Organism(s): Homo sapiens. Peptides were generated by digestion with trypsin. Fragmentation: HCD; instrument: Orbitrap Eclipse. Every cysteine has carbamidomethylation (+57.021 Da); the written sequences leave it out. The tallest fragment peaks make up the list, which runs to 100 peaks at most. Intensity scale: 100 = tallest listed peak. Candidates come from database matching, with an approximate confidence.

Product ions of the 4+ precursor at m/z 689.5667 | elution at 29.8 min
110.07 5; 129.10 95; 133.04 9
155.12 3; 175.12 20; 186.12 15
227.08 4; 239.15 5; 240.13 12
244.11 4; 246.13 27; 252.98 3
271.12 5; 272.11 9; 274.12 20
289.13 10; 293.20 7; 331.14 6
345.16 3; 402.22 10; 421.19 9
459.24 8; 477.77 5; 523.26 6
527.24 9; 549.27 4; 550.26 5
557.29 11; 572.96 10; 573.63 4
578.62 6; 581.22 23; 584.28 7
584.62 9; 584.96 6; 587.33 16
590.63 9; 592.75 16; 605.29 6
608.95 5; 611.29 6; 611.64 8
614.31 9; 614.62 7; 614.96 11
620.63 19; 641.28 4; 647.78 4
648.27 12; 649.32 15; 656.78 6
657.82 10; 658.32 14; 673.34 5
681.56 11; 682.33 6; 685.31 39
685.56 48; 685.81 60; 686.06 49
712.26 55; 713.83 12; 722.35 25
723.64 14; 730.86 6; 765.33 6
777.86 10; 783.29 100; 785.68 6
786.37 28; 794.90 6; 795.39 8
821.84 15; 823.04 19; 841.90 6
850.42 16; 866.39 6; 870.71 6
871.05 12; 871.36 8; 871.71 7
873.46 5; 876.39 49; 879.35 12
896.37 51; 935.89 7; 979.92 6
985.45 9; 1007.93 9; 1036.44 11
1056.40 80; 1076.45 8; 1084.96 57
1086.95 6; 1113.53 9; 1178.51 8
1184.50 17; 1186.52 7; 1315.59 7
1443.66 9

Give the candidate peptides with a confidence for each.
1. KCIGKPGGSLDNSEQKCIAMCMDR 99%

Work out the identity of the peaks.
133.04 (C(cam) immonium) | 175.12 (y1) | 186.12 (int GK) | 246.13 (int CI-CO) | 271.12 (b2-H2O) | 272.11 (b2-NH3) | 274.12 (int CI) | 289.13 (b2) | 331.14 (int CIG) | 402.22 (b3) | 421.19 (y3) | 459.24 (b4) | 527.24 (int PGGSLD) | 557.29 (b11++) | 581.22 (y4) | 587.33 (b5) | 592.75 (y9++) | 614.31 (b12++) | 620.63 (b17+++) | 647.78 (y10-H2O++) | 648.27 (y10-NH3++) | 656.78 (y10++) | 657.82 (b13++) | 658.32 (b18+++) | 685.31 (prec-NH3++++) | 685.56 (prec-NH3++++ isotope) | 685.81 (prec-NH3++++ 2nd isotope) | 686.06 (prec-NH3++++ 3rd isotope) | 712.26 (y5) | 713.83 (b14-NH3++) | 722.35 (b14++) | 723.64 (y19+++) | 777.86 (b15-NH3++) | 783.29 (y6) | 786.37 (b15++) | 821.84 (y13++) | 823.04 (y22+++) | 841.90 (b16-NH3++) | 850.42 (b16++) | 876.39 (y23+++) | 879.35 (y14++) | 896.37 (y7) | 935.89 (y15++) | 1007.93 (y17++) | 1036.44 (y18++) | 1056.40 (y8) | 1076.45 (y19-NH3++) | 1084.96 (y19++) | 1184.50 (y9)